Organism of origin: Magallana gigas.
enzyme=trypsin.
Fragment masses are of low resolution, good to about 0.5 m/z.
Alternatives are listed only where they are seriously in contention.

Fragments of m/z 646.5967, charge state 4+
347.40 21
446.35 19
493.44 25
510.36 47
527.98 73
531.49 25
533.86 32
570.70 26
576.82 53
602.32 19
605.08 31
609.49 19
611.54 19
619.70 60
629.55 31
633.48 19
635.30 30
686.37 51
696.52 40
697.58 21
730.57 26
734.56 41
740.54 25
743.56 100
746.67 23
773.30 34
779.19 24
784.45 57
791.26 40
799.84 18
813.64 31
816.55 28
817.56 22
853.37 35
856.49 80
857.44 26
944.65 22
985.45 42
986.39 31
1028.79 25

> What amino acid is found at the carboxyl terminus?
Lysine, i.e. K.

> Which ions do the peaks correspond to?
y3 +LSK 347.40 | y4 +Y 510.36 | y5 +V 609.49 | y6 +S 696.52 | y7 +C(cam) 856.49 | y8 +E 985.45 | y8 2+ 493.44 | y20 3+ 779.19 | b7 816.55 | b11 2+ 635.30 | b13 2+ +DT 743.56 | b14 2+ +L 799.84 | b18-H2O 2+ 1028.79 | b8 or b16 2+ 944.65 | y6 13C 697.58 | y7 13C 857.44 | y8 13C 986.39

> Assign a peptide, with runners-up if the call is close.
{"TFILEVLKPVEDTLEC(cam)SVYLSK": 0.99}

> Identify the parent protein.
Heat shock 70 kDa protein 12B (A0A8W8L1B7), residues 522 to 543 (not unique: other genes encoding it, 1).

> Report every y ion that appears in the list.
y3, y4, y5, y6, y7, y8 and y20.

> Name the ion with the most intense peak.
m/z 743.56 is identified as b13 2+, representing the first 13 residues (TFILEVLKPVEDT), charge 2+.